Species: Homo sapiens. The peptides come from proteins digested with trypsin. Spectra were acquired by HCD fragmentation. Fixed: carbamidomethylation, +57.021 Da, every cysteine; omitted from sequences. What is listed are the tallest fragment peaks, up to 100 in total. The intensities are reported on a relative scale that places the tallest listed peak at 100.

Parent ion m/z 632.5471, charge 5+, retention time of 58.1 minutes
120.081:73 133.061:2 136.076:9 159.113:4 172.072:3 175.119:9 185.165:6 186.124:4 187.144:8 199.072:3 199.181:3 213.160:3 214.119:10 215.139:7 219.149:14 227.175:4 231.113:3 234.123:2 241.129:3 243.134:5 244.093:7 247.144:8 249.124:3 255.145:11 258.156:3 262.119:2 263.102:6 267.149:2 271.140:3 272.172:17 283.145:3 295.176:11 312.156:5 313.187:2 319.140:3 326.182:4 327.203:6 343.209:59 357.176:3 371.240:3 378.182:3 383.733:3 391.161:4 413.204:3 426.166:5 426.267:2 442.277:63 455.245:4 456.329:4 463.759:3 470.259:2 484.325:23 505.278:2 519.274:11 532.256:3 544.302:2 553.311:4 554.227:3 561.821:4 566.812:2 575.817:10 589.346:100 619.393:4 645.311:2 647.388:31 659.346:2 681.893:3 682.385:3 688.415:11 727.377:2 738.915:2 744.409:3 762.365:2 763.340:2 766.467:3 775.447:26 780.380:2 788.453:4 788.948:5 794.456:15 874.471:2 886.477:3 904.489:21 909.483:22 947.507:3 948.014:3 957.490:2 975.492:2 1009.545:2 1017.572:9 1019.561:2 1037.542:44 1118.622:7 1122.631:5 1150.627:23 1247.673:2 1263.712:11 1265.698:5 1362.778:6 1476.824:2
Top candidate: TRIIYFDQILVNVGNFFTLESVFVAPR 99%
PTMs: none
Formula: C150H228N36O39
Calculated monoisotopic mass: 3157.6964 Da
Cleavages seen: 23 of 26
Assigned peaks: F immonium (120.081) | Y immonium (136.076) | internal-GN (172.072) | y1 (175.119) | internal-LV-CO (185.165) | b3++ (186.124) | internal-TL-CO (187.144) | internal-II-CO (199.181) | internal-LV (213.160) | internal-VN (214.119) | internal-TL (215.139) | internal-VF-CO (219.149) | internal-II (227.175) | internal-FT-H2O (231.113) | internal-NF-CO (234.123) | b2-NH3 (241.129) | internal-LE (243.134) | internal-DQ (244.093) | internal-VF (247.144) | internal-FT (249.124) | y2-NH3 (255.145) | b2 (258.156) | internal-NF (262.119) | internal-FD (263.102) | internal-NVG (271.140) | y2 (272.172) | y5++ (295.176) | internal-VNV (313.187) | internal-GNF (319.140) | y3-NH3 (326.182) | internal-LVN (327.203) | y3 (343.209) | internal-DQI (357.176) | b3 (371.240) | internal-FDQ (391.161) | internal-YFD (426.166) | y4 (442.277) | b7++ (455.245) | a4 (456.329) | internal-DQIL (470.259) | b4 (484.325) | b8++ (519.274) | internal-YFDQ (554.227) | b9-H2O++ (566.812) | b9++ (575.817) | y5 (589.346) | a5 (619.393) | b5 (647.388) | b11++ (681.893) | y6 (688.415) | b12++ (738.915) | a6 (766.467) | y7 (775.447) | b13++ (788.453) | b13++ isotope (788.948) | b6 (794.456) | y8-H2O (886.477) | y8 (904.489) | b7 (909.483) | b16++ (947.507) | b16++ isotope (948.014) | a8 (1009.545) | y9 (1017.572) | b8 (1037.542) | y10 (1118.622) | a9 (1122.631) | b9 (1150.627) | y11-H2O (1247.673) | b10 (1263.712) | y11 (1265.698) | b11 (1362.778) | b12 (1476.824)